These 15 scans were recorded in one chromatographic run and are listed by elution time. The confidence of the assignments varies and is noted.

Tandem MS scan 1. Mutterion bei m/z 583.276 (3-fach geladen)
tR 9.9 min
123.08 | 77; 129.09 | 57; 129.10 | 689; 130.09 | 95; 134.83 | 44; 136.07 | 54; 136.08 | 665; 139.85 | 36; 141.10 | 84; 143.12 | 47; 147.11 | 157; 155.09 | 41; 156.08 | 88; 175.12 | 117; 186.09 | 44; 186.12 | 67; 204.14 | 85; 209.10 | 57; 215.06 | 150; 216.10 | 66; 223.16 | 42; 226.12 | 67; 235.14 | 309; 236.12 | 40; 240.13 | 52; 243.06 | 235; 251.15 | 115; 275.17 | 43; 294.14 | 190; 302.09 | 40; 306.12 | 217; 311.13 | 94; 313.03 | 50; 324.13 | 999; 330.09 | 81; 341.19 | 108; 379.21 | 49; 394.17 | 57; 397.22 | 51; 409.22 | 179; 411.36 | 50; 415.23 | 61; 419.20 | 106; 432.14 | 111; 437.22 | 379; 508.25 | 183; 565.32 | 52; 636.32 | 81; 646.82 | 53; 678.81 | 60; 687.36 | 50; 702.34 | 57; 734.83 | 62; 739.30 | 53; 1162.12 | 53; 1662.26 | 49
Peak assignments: no assignments
What it could be: unknown

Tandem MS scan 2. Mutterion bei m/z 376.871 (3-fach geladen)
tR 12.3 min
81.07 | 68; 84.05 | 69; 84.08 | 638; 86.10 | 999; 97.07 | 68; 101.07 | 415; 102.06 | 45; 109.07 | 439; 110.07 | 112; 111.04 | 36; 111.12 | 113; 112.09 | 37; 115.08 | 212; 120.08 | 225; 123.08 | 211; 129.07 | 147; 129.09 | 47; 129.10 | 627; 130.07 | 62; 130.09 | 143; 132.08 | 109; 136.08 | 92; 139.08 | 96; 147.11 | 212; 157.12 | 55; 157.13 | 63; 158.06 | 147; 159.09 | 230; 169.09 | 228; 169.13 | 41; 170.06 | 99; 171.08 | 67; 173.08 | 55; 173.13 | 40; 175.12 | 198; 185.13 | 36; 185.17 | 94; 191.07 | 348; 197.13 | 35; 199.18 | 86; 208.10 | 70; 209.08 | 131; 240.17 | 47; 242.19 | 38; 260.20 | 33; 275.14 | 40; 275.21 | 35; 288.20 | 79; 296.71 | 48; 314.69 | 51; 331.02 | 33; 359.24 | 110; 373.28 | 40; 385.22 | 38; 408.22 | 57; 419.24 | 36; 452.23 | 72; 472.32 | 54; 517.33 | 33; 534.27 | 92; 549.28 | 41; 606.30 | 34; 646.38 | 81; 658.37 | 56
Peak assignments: no assignments
What it could be: unassigned

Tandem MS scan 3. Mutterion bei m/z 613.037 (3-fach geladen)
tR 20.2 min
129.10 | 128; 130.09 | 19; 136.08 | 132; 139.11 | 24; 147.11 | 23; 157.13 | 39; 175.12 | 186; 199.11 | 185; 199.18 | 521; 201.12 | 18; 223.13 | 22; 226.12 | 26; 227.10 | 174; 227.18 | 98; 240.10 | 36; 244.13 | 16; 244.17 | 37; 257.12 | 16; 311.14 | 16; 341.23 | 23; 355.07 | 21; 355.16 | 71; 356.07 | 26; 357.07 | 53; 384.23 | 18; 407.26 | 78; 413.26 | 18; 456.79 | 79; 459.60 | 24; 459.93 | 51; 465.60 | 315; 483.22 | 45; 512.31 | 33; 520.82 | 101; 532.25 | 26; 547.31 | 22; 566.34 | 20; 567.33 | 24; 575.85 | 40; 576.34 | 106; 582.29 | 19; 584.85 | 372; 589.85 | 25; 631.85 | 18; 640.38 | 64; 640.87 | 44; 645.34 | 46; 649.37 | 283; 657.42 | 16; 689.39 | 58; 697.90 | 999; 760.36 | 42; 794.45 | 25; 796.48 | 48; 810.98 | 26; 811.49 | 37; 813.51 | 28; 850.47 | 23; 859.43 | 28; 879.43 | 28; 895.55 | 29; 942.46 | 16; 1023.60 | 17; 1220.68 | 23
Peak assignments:
175.12: y1
813.51: y8
407.26: y8^2
456.79: y9^2
796.48: b16^2
895.55: y9-17
What it could be:
1) (ac)-MRVAVVGIGVLGRAVAAR [possible]

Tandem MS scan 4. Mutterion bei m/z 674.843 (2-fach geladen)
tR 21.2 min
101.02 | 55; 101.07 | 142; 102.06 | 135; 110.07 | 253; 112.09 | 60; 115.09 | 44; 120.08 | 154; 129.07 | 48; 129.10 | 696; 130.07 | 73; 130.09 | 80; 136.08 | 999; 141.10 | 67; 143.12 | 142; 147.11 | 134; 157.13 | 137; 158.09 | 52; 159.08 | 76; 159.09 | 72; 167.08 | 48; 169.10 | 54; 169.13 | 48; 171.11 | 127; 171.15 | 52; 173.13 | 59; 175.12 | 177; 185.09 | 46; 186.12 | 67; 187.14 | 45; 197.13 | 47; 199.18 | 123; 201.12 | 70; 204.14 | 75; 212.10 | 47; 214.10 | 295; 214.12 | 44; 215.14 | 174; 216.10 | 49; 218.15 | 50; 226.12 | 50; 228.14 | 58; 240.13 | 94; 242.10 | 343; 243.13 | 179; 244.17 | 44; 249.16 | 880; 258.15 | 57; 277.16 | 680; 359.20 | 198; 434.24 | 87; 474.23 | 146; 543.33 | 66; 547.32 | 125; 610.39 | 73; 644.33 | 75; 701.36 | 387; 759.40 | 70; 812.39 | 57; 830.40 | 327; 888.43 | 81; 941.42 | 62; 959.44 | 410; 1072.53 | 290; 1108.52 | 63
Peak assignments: no assignments
What it could be: no peptide assigned

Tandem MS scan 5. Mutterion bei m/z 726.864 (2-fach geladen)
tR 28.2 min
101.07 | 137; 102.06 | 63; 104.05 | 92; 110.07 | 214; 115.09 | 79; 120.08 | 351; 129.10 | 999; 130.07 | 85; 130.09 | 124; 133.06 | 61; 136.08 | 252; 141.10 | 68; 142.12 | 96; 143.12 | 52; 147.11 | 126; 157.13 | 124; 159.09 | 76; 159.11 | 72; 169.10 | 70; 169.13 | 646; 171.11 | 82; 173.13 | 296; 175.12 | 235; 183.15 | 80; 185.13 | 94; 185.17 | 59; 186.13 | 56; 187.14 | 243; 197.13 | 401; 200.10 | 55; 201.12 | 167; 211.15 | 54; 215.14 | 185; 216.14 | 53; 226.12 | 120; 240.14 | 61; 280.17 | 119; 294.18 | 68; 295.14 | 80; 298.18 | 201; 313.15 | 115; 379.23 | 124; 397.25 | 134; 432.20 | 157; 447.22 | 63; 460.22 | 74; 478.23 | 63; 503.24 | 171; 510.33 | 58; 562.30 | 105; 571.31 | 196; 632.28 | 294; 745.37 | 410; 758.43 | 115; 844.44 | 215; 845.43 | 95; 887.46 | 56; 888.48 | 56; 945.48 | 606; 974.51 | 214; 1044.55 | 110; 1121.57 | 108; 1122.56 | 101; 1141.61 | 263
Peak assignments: no assignments
What it could be: no confident match

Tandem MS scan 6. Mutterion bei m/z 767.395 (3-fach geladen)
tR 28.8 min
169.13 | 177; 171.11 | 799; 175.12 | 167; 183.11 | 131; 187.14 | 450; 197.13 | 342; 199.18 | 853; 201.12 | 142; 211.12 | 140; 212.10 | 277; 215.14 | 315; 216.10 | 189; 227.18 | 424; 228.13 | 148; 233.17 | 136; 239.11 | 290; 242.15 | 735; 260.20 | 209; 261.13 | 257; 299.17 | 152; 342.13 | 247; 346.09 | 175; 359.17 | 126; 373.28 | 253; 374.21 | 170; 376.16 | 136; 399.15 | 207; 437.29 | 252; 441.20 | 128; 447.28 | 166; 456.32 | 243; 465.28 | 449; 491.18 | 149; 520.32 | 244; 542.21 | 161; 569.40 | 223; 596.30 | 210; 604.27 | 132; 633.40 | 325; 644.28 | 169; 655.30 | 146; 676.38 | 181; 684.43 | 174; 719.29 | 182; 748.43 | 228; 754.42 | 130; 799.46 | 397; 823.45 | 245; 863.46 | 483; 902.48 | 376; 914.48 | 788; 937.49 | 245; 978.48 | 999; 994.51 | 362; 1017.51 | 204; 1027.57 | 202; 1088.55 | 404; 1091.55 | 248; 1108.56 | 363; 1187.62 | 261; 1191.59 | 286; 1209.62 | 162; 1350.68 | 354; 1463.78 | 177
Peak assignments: no assignments
What it could be: none found

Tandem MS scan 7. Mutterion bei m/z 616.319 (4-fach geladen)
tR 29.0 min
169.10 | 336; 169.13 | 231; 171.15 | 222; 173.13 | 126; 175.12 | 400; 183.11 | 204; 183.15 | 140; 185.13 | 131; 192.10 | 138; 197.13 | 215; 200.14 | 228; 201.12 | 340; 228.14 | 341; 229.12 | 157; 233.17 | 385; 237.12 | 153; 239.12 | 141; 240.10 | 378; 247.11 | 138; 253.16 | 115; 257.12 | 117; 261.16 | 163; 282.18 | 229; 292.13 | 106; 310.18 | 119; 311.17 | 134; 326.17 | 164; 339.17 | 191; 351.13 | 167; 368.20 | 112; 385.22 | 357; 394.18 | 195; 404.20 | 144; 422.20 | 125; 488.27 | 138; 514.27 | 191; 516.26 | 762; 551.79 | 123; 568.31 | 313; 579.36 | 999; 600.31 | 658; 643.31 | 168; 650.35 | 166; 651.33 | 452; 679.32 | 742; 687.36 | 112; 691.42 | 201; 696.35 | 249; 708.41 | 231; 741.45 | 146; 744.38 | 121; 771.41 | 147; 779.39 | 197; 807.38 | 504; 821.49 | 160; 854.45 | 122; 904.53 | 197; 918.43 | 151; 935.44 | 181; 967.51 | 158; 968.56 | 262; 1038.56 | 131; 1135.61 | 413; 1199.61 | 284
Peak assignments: no assignments
What it could be: unknown

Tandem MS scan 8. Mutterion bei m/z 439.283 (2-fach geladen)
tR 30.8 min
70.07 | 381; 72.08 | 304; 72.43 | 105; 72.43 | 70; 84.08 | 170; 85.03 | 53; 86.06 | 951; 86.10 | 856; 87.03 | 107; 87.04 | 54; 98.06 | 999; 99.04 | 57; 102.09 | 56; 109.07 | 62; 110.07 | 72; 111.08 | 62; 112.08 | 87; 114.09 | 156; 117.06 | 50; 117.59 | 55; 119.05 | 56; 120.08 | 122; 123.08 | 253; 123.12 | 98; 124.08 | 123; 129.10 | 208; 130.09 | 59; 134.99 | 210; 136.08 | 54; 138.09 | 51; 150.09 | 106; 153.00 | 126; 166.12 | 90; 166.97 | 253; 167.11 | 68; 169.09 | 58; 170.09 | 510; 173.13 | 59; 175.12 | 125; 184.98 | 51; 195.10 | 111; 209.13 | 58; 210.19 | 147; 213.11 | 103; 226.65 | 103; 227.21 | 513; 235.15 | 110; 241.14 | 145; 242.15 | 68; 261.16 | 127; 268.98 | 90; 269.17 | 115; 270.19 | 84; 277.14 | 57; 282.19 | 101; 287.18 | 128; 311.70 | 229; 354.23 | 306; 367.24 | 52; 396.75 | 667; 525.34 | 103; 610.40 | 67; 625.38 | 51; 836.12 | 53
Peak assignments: no assignments
What it could be: unknown

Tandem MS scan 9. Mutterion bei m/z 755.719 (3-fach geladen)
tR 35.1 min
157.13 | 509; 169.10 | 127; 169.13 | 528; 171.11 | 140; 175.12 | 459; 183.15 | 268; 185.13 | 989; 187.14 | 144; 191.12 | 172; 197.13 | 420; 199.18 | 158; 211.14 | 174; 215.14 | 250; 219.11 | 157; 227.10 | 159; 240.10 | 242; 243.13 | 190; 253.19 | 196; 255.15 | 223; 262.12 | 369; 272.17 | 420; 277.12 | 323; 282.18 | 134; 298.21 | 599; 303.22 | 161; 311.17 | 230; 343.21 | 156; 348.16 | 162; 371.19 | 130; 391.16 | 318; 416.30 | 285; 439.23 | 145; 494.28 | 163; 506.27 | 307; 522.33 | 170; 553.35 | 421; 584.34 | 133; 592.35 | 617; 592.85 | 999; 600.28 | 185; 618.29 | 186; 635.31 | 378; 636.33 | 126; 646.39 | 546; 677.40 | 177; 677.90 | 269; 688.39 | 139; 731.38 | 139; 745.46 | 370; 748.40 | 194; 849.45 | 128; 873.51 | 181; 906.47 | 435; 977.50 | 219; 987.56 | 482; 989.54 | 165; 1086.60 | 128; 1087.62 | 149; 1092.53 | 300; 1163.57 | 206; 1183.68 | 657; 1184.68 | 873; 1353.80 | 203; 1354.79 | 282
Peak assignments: no assignments
What it could be: no reliable match

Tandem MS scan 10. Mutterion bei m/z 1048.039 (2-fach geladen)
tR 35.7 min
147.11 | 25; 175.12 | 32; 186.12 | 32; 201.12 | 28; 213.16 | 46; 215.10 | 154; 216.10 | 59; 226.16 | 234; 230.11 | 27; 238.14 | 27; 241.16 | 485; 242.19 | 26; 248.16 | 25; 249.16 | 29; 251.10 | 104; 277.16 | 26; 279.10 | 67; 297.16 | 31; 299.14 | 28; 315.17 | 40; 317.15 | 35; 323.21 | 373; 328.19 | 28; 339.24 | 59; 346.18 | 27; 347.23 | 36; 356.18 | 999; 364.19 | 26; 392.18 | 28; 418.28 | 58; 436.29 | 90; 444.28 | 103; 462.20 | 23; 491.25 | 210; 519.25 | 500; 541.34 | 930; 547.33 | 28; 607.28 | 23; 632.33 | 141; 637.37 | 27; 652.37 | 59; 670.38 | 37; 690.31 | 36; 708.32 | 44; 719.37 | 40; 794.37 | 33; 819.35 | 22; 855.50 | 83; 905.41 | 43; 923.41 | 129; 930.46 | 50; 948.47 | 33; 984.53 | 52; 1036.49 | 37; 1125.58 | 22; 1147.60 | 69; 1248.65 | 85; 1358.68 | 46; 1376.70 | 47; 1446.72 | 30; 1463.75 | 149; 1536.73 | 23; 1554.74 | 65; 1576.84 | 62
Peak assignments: no assignments
What it could be: unidentified

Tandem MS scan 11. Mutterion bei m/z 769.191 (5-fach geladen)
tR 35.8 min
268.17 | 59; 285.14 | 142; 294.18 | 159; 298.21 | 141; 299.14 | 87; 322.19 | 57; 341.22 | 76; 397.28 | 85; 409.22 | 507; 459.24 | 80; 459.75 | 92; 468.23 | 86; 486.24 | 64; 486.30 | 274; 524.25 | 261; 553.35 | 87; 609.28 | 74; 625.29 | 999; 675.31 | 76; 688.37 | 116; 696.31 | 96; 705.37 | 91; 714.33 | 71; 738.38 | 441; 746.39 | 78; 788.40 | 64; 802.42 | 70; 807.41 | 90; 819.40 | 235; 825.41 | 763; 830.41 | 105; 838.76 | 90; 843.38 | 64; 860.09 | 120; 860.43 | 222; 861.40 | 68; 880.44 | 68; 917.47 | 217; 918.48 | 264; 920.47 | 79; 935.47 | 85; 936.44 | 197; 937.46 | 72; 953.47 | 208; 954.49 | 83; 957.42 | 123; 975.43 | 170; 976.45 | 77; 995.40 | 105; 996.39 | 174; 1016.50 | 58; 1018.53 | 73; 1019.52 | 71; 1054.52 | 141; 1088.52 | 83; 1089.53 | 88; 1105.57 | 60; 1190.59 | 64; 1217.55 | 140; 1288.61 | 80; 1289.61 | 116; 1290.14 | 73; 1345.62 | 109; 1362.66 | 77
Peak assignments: no assignments
What it could be: unassigned

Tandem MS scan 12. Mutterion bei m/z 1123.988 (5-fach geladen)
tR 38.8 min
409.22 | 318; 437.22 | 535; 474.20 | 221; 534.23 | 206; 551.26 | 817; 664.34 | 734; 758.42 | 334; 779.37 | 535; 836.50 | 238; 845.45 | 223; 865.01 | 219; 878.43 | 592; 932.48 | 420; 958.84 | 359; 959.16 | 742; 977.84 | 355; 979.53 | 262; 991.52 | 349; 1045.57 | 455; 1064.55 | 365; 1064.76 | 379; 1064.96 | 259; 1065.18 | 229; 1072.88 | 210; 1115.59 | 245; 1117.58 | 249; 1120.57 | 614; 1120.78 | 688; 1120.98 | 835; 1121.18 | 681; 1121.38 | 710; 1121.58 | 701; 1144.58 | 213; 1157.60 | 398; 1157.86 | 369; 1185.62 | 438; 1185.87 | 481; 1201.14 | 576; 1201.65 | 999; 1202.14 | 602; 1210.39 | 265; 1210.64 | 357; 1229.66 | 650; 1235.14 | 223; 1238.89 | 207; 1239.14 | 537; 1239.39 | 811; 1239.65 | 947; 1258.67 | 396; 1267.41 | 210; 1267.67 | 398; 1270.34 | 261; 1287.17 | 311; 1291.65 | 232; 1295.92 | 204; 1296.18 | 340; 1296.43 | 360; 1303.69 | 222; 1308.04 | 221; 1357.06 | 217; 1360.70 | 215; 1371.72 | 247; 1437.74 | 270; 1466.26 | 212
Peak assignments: no assignments
What it could be: none found

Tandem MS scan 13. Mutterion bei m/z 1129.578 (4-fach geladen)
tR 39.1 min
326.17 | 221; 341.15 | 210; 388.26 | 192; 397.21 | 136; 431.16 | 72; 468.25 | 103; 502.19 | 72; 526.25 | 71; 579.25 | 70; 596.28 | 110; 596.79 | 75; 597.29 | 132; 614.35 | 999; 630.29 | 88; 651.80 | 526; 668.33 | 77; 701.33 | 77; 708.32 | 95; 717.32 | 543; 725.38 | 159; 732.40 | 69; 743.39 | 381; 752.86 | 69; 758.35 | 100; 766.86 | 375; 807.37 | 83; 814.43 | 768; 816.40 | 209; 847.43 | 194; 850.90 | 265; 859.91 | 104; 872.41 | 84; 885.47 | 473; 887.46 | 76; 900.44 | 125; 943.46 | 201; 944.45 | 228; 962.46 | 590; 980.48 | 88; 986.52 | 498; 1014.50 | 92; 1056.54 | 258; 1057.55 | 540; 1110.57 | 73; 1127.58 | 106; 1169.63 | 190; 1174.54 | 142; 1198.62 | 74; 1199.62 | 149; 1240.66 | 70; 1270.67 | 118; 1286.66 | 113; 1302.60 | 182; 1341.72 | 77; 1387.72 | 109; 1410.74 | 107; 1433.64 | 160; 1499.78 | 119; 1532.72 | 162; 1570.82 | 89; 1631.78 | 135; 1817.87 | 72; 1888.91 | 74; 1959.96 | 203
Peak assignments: no assignments
What it could be: none found

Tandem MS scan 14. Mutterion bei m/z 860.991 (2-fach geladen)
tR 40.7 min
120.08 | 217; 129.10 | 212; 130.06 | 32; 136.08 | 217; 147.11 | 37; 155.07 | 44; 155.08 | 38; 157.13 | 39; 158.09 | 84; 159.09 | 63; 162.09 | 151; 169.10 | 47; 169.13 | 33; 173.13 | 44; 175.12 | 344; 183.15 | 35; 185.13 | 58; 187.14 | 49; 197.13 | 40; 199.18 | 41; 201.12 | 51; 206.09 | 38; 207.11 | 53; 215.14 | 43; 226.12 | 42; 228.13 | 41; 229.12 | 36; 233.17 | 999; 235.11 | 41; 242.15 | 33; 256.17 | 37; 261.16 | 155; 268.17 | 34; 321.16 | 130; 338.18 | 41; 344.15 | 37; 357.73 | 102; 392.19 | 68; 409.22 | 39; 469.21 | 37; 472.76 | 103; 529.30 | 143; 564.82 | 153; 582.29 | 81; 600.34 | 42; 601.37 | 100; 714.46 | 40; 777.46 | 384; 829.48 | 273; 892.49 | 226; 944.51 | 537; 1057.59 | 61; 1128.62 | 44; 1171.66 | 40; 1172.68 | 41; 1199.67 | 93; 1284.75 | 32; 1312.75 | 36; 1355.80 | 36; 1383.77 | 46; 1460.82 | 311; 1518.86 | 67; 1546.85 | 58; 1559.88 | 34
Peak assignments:
175.12: y1
338.18: y2
215.14: b2
1199.67: b10
600.34: b10^2
1383.77: b12
1546.85: b13
158.09: y1-17
321.16: y2-17
197.13: b2-18
187.14: a2
1355.80: a12
1518.86: a13
136.08: Y immonium
What it could be:
1) LTRTLEDRITALYR [possible]

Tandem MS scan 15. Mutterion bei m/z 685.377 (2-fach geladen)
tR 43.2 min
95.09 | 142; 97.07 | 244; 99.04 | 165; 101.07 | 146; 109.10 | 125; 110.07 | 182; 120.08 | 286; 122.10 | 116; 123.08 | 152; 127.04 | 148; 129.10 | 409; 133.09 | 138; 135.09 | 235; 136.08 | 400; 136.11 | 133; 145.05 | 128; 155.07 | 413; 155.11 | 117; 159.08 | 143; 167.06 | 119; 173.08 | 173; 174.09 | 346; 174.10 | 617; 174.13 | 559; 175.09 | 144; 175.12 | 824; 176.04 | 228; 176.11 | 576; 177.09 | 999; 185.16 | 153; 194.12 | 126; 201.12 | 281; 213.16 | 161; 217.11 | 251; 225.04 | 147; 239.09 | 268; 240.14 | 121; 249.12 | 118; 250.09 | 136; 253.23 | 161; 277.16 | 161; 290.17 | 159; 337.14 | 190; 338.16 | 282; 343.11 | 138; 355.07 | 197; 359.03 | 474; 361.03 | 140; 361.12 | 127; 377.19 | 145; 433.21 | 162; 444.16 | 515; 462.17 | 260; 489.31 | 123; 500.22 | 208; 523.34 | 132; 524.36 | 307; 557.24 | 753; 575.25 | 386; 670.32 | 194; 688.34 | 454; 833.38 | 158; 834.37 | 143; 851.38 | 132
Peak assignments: no assignments
What it could be: no confident match

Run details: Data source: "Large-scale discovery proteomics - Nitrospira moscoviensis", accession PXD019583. The specimen is from Nitrospira moscoviensis. Protein cleavage by trypsin. MS/MS acquired on Q Exactive.